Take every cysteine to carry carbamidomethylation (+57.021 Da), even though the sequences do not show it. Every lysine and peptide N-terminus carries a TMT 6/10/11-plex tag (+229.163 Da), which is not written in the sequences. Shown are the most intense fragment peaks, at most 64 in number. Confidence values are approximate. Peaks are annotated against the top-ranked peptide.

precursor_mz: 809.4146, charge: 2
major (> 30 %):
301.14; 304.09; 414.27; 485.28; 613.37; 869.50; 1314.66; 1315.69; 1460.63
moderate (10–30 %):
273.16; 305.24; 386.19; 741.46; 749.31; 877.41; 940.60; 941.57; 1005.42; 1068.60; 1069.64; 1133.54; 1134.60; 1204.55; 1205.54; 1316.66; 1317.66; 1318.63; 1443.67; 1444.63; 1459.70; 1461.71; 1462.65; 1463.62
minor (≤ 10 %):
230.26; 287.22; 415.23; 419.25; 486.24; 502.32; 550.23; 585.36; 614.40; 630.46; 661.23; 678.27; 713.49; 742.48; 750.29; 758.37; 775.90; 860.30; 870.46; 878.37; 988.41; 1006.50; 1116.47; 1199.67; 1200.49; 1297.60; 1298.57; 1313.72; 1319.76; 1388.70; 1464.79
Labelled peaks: 304.09 is y2 +ER, 419.25 is y3 +D, 550.23 is y4 +M, 678.27 is y5 +Q, 749.31 is y6 +A, 877.41 is y7 +Q, 1005.42 is y8 +Q, 1133.54 is y9 +Q, 1204.55 is y10 +A, 1317.66 is y11 +L, 301.14 is b1 +A, 414.27 is b2 +L, 485.28 is b3 +A, 613.37 is b4 +Q, 741.46 is b5 +Q, 869.50 is b6 +Q, 940.60 is b7 +A, 1068.60 is b8 +Q, 1199.67 is b9 +M, 1314.66 is b10 +D, 1443.67 is b11 +E, 287.22 is y2-NH3, 661.23 is y5-NH3, 860.30 is y7-NH3, 988.41 is y8-NH3, 1116.47 is y9-NH3, 1297.60 is b10-NH3, 273.16 is a1, 386.19 is a2, 585.36 is a4, 713.49 is a5, 415.23 is b2 isotope, 486.24 is b3 isotope, 614.40 is b4 isotope, 742.48 is b5 isotope, 750.29 is y6 isotope, 870.46 is b6 isotope, 878.37 is y7 isotope, 941.57 is b7 isotope, 1006.50 is y8 isotope, 1069.64 is b8 isotope, 1134.60 is y9 isotope, 1205.54 is y10 isotope, 1298.57 is b10-NH3 isotope, 1315.69 is b10 isotope, 1318.63 is y11 isotope, 1444.63 is b11 isotope
Ranked matches:
  ALAQQQAQMDER (high)
PTMs: only the fixed ones | Theoretical neutral mass: 1616.8143 Da | Precursor mass error: +0.2 ppm | Share of listed intensity explained: 80% | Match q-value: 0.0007 | Source protein: histone acetyltransferase (PECAL_5P09790, A0A8J2ST16) | Protein positions: 1291-1302 | Protein's organism: Pelagomonas calceolata | Precursor neutral mass: 1616.815 Da | Order not shown by the fragments: none

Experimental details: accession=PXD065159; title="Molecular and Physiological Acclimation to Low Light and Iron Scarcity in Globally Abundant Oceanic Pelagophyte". Species sampled: Pelagomonas calceolata. Protein cleavage by trypsin. Spectra from LTQ Orbitrap Velos, fragmentation method CID. Low-resolution MS/MS; allow 0.5 m/z on fragment masses.